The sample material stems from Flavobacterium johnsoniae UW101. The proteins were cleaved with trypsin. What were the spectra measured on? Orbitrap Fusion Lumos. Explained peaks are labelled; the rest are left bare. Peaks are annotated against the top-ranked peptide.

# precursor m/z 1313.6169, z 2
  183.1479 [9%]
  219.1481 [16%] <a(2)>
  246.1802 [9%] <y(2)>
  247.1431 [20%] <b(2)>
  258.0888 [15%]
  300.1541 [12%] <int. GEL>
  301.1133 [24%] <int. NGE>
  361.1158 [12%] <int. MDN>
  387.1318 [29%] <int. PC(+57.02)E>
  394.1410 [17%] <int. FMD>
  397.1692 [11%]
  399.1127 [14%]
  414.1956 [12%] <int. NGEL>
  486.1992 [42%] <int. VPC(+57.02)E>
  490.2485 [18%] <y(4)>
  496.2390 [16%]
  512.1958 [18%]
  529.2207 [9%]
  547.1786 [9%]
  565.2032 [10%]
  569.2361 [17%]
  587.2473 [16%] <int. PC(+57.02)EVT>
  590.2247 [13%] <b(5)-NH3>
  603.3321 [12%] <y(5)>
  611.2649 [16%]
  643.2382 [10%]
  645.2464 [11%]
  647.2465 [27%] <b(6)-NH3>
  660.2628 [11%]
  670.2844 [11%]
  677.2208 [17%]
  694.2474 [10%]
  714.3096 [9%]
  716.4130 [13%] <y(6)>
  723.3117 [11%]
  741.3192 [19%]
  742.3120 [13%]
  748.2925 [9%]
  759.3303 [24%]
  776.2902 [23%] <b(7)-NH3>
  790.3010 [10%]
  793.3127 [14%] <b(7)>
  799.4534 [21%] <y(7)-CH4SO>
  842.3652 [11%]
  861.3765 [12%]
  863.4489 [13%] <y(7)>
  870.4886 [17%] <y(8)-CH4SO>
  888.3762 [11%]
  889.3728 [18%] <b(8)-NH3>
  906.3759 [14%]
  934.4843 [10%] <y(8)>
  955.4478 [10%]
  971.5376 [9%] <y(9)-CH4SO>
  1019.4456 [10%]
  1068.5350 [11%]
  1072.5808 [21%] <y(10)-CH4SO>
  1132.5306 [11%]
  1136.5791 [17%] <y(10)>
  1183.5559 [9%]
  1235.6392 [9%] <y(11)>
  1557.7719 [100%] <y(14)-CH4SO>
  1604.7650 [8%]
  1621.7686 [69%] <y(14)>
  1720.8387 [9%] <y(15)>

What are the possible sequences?
VFMDNGELVPC(+57.02)EVTTAM(+15.99)LIDEVK
Probability correct: 99%

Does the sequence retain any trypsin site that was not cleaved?
None.

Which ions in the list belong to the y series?
y2, y4, y5, y6, y7, y8, y10, y11, y14 and y15.

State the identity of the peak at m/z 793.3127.
The identity of the m/z 793.3127 peak is b(7): the first 7 residues (VFMDNGE), charge 1+.